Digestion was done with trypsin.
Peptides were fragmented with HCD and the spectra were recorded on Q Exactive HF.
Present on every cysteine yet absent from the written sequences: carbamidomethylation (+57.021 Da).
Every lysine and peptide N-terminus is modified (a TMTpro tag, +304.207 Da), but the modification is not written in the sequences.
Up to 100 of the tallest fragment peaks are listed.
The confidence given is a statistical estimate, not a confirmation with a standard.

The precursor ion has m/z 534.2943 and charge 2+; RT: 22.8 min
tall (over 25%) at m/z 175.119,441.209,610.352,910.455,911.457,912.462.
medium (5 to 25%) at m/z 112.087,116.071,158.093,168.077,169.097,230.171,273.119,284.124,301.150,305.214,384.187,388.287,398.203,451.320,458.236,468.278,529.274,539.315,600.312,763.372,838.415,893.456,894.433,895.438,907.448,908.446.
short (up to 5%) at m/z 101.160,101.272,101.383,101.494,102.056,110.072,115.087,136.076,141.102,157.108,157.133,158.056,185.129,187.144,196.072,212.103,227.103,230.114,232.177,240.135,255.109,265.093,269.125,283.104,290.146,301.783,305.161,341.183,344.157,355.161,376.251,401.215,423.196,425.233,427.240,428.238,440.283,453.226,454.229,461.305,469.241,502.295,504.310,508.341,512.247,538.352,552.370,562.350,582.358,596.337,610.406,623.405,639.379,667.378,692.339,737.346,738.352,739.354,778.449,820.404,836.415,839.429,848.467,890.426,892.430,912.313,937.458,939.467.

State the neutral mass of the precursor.
1066.574 Da, found by subtracting 1.00728 from the m/z and multiplying the difference by 2.

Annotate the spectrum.
175.119 is y1 +R | 290.146 is y2 +D | 458.236 is y4 +PA | 529.274 is y5 +A | 600.312 is y6 +A | 468.278 is b1 +Y | 539.315 is b2 +A | 610.352 is b3 +A | 778.449 is b5 +PA | 157.108 is y1-H2O | 158.093 is y1-NH3 | 273.119 is y2-NH3 | 344.157 is y3-NH3 | 441.209 is y4-NH3 | 512.247 is y5-NH3 | 440.283 is a1 | 582.358 is a3 | 240.135 is int. AAP | 284.124 is int. PAD | 355.161 is int. APAD | 112.087 is imm R-NH3 | 136.076 is imm Y | 305.214 is cleaved tag

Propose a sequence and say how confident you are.
YAAPADR, probability 90%

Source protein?
Glycine-rich RNA-binding protein RZ1C (RZ1C, Q8RWN5), residues 218 to 224; it is shared, with other genes numbering 2.